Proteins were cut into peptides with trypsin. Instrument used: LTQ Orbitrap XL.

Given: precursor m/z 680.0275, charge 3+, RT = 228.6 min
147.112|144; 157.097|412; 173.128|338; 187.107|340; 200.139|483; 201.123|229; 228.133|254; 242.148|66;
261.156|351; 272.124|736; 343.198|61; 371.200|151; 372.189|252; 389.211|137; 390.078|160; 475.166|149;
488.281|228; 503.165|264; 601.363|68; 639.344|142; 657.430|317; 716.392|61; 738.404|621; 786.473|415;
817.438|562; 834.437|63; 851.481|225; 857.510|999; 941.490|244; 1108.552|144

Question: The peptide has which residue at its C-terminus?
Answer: K (lysine).

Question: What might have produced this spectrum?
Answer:
#1 GVDVLEMHNLLTDIVQNK	99%

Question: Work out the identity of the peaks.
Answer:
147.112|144 [y1+]; 157.097|412 [b2+]; 173.128|338 [n/a]; 187.107|340 [n/a]; 200.139|483 [int. NL-CO]; 201.123|229 [n/a]; 228.133|254 [int. NL]; 242.148|66 [n/a];
261.156|351 [y2+]; 272.124|736 [b3+]; 343.198|61 [n/a]; 371.200|151 [y3-H2O+]; 372.189|252 [y3-NH3+]; 389.211|137 [y3+]; 390.078|160 [n/a]; 475.166|149 [n/a];
488.281|228 [y4+]; 503.165|264 [n/a]; 601.363|68 [y5+]; 639.344|142 [y11-NH3++]; 657.430|317 [n/a]; 716.392|61 [y6+]; 738.404|621 [n/a]; 786.473|415 [n/a];
817.438|562 [y7+]; 834.437|63 [y14++]; 851.481|225 [n/a]; 857.510|999 [n/a]; 941.490|244 [y16++]; 1108.552|144 [b10+]

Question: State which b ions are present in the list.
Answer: b2, b3 and b10.

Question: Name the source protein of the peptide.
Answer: Arginine deiminase (arcA, Q88P52), residues 66 to 83.

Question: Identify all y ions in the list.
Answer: y1, y2, y3, y4, y5, y6, y7, y14 and y16.

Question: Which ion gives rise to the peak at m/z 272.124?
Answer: m/z 272.124 is due to b3+, that is, the first 3 residues (GVD), charge 1+.